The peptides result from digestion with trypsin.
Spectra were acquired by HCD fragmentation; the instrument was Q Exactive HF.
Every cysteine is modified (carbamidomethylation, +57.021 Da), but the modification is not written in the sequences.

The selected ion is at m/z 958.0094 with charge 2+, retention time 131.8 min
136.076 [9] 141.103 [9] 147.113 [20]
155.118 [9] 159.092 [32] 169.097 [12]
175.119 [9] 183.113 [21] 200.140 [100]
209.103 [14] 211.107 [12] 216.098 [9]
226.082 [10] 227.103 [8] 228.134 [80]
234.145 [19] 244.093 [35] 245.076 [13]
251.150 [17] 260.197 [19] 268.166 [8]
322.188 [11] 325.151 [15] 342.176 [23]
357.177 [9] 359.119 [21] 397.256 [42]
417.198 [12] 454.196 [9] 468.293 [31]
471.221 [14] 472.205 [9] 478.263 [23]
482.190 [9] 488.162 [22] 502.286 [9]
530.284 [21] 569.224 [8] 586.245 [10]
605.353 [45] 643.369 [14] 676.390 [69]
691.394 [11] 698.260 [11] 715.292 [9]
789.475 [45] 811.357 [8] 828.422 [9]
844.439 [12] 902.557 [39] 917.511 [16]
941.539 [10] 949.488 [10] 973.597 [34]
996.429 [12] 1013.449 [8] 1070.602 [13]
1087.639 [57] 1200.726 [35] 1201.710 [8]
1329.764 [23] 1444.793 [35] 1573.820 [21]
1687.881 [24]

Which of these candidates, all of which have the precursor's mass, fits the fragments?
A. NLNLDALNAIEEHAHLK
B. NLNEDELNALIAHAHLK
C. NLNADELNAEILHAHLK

Option B: NLNEDELNALIAHAHLK.

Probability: 99%
Labelled peaks: 147.113 y1+ | 200.140 a2+ | 209.103 AH internal | 211.107 b2-NH3+ | 216.098 NE-CO internal | 226.082 NE-H2O internal | 228.134 b2+ | 244.093 NE internal | 245.076 ED internal | 251.150 HL internal | 260.197 y2+ | 322.188 IAH internal | 325.151 b3-NH3+ | 342.176 b3+ | 357.177 LNE internal | 359.119 NED internal | 397.256 y3+ | 417.198 AHAH internal | 454.196 b4-NH3+ | 468.293 y4+ | 471.221 b4+ | 472.205 LNED internal | 488.162 NEDE internal | 569.224 b5-NH3+ | 586.245 b5+ | 605.353 y5+ | 676.390 y6+ | 698.260 b6-NH3+ | 715.292 b6+ | 789.475 y7+ | 844.439 y15++ | 902.557 y8+ | 949.488 precursor-NH3++ | 973.597 y9+ | 996.429 b9-NH3+ | 1013.449 b9+ | 1070.602 y10-NH3+ | 1087.639 y10+ | 1200.726 y11+ | 1329.764 y12+ | 1444.793 y13+ | 1687.881 y15+